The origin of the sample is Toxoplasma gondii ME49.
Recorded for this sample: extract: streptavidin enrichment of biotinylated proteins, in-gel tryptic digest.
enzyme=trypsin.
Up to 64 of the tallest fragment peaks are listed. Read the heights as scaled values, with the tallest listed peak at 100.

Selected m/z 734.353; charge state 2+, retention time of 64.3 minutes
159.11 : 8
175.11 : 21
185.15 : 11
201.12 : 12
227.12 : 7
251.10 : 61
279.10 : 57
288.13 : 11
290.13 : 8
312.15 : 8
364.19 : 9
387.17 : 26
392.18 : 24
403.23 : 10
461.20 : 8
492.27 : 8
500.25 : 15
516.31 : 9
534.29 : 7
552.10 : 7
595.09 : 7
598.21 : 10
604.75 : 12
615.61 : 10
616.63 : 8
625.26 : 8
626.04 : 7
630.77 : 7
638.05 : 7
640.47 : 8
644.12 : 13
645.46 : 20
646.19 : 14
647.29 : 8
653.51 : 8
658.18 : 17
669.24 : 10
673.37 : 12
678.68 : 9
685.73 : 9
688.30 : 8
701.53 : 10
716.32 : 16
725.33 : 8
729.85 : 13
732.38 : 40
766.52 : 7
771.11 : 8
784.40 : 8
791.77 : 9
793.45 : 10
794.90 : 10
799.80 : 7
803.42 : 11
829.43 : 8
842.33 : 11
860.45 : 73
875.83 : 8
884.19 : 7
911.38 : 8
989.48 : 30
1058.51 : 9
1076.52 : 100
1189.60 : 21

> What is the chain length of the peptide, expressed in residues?
Residues: 13.

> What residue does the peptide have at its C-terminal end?
It is arginine (R).

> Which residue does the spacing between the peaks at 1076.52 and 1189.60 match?
Delta = 113.08; match: leucine or isoleucine (L/I) (residue mass 113.08).

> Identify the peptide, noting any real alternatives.
- DYLSEGASEILDR (firm, 99%)

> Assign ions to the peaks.
251.10 -> a2, 279.10 -> b2, 364.19 -> a3, 392.18 -> b3, 403.23 -> y3, 461.20 -> b4-H2O, 516.31 -> y4, 732.38 -> y6, 803.42 -> y7, 860.45 -> y8, 989.48 -> y9, 1058.51 -> y10-H2O, 1076.52 -> y10, 1189.60 -> y11

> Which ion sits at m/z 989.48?
m/z 989.48 is labelled y9, which refers to the last 9 residues (EGASEILDR), charge 1+.